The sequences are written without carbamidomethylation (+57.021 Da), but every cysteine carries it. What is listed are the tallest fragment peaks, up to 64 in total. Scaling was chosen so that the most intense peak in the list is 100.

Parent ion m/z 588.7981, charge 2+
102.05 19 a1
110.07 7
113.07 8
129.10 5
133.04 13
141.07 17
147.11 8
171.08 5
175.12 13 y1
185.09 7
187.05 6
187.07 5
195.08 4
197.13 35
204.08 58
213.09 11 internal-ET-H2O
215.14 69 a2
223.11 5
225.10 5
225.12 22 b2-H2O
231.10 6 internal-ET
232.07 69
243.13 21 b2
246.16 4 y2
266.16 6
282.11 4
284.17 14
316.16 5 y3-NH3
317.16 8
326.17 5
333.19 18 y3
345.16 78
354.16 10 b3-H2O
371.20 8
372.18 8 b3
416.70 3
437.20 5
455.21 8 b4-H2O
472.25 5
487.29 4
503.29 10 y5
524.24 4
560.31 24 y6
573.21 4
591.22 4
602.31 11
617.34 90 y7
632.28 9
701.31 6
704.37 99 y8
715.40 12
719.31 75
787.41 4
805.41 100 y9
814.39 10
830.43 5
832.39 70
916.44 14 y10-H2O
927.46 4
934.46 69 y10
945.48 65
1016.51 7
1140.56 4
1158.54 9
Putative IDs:
  ELETSGGGISAR, 0.99
Modifications: none; Error: +2.9 ppm; Matched intensity: 47%; Cleavages seen: 9 of 11; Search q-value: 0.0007; Order taken from the database: E1-L2, G8-I9

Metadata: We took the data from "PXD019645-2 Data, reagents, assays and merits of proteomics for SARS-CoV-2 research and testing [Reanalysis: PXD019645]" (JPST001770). The proteins had been digested by trypsin. The experiment used Orbitrap Fusion Lumos as its mass spectrometer.